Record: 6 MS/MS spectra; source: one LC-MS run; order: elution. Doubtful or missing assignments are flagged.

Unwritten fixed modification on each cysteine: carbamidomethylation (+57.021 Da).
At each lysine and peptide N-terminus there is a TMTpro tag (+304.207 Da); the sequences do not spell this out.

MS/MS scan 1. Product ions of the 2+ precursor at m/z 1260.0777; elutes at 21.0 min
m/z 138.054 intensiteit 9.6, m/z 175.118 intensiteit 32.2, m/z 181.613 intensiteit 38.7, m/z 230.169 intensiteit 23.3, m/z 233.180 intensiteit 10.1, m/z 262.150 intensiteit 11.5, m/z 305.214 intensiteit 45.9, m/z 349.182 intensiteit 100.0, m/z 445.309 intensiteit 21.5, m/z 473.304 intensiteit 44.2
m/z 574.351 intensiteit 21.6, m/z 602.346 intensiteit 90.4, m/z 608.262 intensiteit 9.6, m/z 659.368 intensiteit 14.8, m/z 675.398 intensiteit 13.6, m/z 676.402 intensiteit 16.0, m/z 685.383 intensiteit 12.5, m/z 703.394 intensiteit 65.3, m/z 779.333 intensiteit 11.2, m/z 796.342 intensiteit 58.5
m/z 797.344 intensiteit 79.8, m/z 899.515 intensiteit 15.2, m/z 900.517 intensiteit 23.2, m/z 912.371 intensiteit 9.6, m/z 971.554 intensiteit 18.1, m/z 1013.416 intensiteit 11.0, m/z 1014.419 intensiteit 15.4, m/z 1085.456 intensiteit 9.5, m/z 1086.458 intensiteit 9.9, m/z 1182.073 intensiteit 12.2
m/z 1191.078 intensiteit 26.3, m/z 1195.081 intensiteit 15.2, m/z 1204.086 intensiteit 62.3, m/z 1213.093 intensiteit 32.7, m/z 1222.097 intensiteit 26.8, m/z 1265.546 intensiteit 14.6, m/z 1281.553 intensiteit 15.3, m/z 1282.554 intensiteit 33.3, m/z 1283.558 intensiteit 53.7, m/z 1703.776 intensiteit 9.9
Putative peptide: PAETPVATS[+79.9663]PTATDSTSGDSSR
Match probability: 0.70
Other contenders: PAETPVAT[+79.9663]SPTATDSTSGDSSR, probability 0.20
Protein's organism: Homo sapiens; Precursor neutral mass: 2518.141 Da
Peak annotations, taking the likeliest candidate:
- y_1, 175.118
- y_2, 262.150
- cleaved tag, 305.214
- y_3, 349.182
- a_2, 445.309
- b_2, 473.304
- a_3, 574.351
- b_3, 602.346
- y_6, 608.262
- a_4, 675.398
- b_4-H2O, 685.383
- b_4, 703.394
- y_8, 796.342
- b_6, 899.515
- y_13, 1281.553

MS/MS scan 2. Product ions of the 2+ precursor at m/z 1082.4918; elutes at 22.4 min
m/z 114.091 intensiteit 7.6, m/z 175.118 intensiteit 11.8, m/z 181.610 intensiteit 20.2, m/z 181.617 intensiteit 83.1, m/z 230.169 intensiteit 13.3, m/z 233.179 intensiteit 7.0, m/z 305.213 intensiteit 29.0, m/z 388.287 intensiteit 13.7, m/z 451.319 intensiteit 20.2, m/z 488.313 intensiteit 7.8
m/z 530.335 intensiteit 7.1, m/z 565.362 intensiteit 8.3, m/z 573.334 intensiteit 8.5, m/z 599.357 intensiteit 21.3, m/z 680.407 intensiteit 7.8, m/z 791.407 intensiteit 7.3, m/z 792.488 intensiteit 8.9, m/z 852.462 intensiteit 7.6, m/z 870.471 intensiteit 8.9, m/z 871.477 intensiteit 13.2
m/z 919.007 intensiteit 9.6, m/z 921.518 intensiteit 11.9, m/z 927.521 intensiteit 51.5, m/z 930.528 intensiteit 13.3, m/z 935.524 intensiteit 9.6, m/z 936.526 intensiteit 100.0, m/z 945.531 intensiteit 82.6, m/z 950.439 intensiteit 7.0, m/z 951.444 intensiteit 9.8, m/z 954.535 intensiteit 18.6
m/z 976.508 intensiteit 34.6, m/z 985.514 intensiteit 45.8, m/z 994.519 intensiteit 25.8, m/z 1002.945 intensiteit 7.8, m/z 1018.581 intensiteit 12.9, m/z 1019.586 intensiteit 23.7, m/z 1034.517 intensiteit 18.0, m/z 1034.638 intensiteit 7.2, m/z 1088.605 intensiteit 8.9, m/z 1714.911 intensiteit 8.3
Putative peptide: S[+79.9663]RS[+79.9663]PSS[+79.9663]PELNNK
Match probability: 0.45
Other contenders: S[+79.9663]RS[+79.9663]PS[+79.9663]SPELNNK, probability 0.15; SRS[+79.9663]PS[+79.9663]S[+79.9663]PELNNK, probability 0.15; S[+79.9663]RSPS[+79.9663]S[+79.9663]PELNNK, probability 0.10
Protein's organism: Homo sapiens; Precursor neutral mass: 2162.969 Da
Peak annotations, taking the likeliest candidate:
- cleaved tag, 305.213
- y_1, 451.319
- b_2-H3PO4, 530.335
- y_2, 565.362
- y_4, 792.488
- y_6, 1018.581

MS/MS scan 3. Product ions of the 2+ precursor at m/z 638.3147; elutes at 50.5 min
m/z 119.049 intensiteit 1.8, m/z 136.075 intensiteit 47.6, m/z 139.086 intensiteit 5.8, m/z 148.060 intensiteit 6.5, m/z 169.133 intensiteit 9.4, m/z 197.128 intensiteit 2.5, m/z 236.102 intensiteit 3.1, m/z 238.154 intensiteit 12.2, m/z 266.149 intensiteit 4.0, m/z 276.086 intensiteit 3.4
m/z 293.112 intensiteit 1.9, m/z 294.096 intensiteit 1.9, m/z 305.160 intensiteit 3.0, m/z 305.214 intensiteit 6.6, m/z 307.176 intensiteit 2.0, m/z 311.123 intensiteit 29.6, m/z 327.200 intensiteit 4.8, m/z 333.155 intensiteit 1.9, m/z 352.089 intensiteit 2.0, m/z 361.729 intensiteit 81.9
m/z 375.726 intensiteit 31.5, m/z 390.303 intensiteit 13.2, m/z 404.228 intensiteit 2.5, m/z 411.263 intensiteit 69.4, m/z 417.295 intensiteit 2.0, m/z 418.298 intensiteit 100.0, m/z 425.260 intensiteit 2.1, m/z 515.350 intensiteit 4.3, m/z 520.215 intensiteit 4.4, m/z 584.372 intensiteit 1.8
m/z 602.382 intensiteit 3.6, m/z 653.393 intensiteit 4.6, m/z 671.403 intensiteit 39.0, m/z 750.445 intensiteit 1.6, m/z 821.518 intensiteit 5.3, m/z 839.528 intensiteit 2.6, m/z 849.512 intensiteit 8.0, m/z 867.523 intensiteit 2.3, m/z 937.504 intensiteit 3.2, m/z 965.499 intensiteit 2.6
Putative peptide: LPSS[+79.9663]PVYE
Match probability: 0.99
Formula: C49[13C]7H88N9[15N]2O20P; Theoretical neutral mass: 1274.6120 Da; Precursor mass error: +2.2 ppm; Protein's organism: Homo sapiens; Precursor neutral mass: 1274.615 Da; Specificity: one end was not made by the enzyme; Order not fixed by the main ion series: S4-V6
Peak annotations:
- imm Y, 136.075
- y_1, 148.060
- int. PV-CO, 169.133
- int. PV, 197.128
- y_2-H2O, 293.112
- cleaved tag, 305.214
- y_2, 311.123
- int. PSS[+79.9663], 352.089
- a_1, 390.303
- b_1, 418.298
- b_2, 515.350
- b_3-H2O, 584.372
- b_3, 602.382
- b_4-H3PO4, 671.403
- b_6-H3PO4, 867.523
- a_6, 937.504
- b_6, 965.499

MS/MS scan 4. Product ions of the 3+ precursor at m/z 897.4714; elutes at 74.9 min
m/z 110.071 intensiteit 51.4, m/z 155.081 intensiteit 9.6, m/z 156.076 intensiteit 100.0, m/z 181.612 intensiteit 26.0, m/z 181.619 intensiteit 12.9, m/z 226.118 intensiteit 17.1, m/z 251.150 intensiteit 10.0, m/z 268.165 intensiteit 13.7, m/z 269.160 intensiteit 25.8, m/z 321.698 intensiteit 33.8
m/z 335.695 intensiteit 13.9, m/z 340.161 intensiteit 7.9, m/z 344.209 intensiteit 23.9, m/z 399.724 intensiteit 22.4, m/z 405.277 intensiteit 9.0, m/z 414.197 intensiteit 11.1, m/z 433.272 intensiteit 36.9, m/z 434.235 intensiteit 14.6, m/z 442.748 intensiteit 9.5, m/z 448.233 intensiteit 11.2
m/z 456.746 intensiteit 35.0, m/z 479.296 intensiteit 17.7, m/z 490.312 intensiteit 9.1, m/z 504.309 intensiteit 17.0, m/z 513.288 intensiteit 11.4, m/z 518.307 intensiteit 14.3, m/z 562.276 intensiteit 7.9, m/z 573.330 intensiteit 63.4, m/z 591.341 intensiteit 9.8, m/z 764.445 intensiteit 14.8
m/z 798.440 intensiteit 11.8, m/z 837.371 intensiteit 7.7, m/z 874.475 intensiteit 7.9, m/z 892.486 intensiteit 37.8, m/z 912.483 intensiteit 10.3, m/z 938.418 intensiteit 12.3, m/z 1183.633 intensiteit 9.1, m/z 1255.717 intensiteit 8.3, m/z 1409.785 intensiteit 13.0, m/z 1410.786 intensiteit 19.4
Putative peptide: QAS[+79.9663]PQNLGTPGLLHPQTSPLLH
Match probability: 0.99
Formula: C110[13C]7H190N31[15N]2O37P; Theoretical neutral mass: 2689.3914 Da; Precursor mass error: +0.4 ppm; Protein's organism: Homo sapiens; Precursor neutral mass: 2689.392 Da; Specificity: one end was not made by the enzyme; Order not fixed by the main ion series: S3-T9, P10-G11, L12-H14, P15-S18, P19-L20
Peak annotations:
- imm H, 110.071
- int. PG, 155.081
- y_1, 156.076
- int. PQ, 226.118
- y_2-H2O, 251.150
- int. PGL, 268.165
- y_2, 269.160
- int. PQN, 340.161
- a_1, 405.277
- int. PQTS, 414.197
- b_1, 433.272
- y_4, 479.296
- b_2, 504.309
- int. PGLLH, 518.307
- b_3-H3PO4, 573.330
- b_5-H3PO4, 798.440
- y_8-H2O, 874.475
- y_8, 892.486
- b_6-H3PO4, 912.483
- b_9-H3PO4, 1183.633
- y_11, 1255.717
- y_13, 1409.785
- y_13 isotope, 1410.786

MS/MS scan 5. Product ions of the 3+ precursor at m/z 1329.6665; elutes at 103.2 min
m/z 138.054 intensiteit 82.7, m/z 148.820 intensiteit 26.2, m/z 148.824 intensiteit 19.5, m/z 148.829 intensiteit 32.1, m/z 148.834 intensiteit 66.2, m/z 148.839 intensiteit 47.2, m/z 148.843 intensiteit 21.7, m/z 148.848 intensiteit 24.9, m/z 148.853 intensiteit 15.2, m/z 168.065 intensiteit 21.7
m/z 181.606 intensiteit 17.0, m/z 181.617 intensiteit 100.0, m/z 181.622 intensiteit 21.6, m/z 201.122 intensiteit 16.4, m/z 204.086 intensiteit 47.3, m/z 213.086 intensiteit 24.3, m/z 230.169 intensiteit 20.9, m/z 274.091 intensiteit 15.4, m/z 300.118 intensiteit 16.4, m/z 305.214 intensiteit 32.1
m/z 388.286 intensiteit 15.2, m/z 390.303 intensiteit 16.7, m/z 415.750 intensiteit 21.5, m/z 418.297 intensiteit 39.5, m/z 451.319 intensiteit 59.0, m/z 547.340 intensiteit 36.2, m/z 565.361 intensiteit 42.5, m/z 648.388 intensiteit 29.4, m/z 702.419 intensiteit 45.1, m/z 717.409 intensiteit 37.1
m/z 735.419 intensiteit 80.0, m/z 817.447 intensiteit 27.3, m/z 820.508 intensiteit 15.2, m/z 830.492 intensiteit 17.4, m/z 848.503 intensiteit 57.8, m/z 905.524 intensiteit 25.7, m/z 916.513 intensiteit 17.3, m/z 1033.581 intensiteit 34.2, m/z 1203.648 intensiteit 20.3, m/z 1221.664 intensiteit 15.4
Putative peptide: IETSIGQS[+79.9663]TVIIDLTEDSNEQPDSLVDHNK isolated at M+1
Match probability: 0.30
Other contenders: IETSIGQSTVIIDLTEDSNEQPDS[+79.9663]LVDHNK isolated at M+1, probability 0.25; IETSIGQST[+79.9663]VIIDLTEDSNEQPDSLVDHNK isolated at M+1, probability 0.15; IETSIGQSTVIIDLTEDS[+79.9663]NEQPDSLVDHNK isolated at M+1, probability 0.15
Precursor neutral mass: 3985.978 Da (M+1 peak)
Peak annotations, taking the likeliest candidate:
- int. SI, 201.122
- int. PD, 213.086
- int. PDS, 300.118
- cleaved tag, 305.214
- a_1, 390.303
- b_1, 418.297
- y_1, 451.319
- b_2, 547.340
- y_2, 565.361
- b_3, 648.388
- y_3, 702.419
- b_4-H2O, 717.409
- b_4, 735.419
- y_4, 817.447
- a_5, 820.508
- b_5-H2O, 830.492
- b_5, 848.503
- b_6, 905.524
- y_5, 916.513
- b_7, 1033.581
- b_9-H3PO4, 1203.648

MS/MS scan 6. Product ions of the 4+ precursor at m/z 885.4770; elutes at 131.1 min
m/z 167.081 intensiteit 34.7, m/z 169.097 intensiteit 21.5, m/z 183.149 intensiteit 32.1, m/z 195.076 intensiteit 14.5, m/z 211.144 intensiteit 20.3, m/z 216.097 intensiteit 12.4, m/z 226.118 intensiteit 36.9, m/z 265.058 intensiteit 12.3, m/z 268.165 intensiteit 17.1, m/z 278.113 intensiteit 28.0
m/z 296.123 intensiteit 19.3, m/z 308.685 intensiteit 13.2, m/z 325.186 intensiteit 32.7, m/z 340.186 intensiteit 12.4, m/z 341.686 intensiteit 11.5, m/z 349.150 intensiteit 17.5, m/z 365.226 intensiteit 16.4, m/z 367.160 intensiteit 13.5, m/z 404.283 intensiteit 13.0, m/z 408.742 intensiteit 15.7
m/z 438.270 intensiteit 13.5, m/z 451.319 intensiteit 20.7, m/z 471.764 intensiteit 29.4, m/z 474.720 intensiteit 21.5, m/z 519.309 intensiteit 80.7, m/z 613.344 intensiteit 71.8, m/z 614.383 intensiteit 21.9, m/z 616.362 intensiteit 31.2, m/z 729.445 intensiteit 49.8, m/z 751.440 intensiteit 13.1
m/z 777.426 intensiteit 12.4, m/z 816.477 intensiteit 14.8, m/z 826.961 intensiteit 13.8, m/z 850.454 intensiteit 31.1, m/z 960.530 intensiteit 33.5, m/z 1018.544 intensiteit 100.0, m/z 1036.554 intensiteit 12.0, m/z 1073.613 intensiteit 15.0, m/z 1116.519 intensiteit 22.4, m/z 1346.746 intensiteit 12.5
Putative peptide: VDPISSGLTATPQVLATSPAVLPAPAS[+79.9663]PPRPF
Match probability: 0.90
Formula: C152[13C]7H258N37[15N]2O49P; Theoretical neutral mass: 3537.8809 Da; Precursor mass error: -0.6 ppm; Protein's organism: Homo sapiens; Precursor neutral mass: 3537.879 Da; Specificity: one end was not made by the enzyme; Order not fixed by the main ion series: S6-G7, T9-T11, P12-L22, P23-A24, P25-S27, P28-F32
Peak annotations:
- int. PA, 169.097
- int. PI-CO, 183.149
- int. PI, 211.144
- int. PQ, 226.118
- int. S[+79.9663]P, 265.058
- int. PAV, 268.165
- int. PQV, 325.186
- y_6-H3PO4++, 341.686
- b_1, 404.283
- int. PQVL, 438.270
- y_8++, 474.720
- b_2, 519.309
- y_5, 613.344
- b_3, 616.362
- b_4, 729.445
- b_5, 816.477
- y_8-H3PO4, 850.454
- b_7, 960.530
- y_10-H3PO4, 1018.544
- b_8, 1073.613
- y_10, 1116.519
- b_11, 1346.746

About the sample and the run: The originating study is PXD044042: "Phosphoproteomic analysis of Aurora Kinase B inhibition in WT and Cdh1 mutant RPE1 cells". Sample source (organism): Homo sapiens. The study asks how inhibition of Aurora kinase B with barasertib changes protein phosphorylation in wild-type and Cdh1 mutant RPE1 cells. Conditions were multiplexed with TMT16 labelling, and phosphopeptides were enriched and analysed; both runs hold the pooled labelled mix. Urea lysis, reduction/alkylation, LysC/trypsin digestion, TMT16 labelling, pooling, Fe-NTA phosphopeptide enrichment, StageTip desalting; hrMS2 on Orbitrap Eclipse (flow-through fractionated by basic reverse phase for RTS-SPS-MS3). Conditions of this sample: strain: RPE1; material: cells; tmt mix: wild type and Cdh1 mutant, barasertib and untreated. Cleavage enzyme: trypsin. MS instrument: Orbitrap Eclipse | fragmentation: HCD.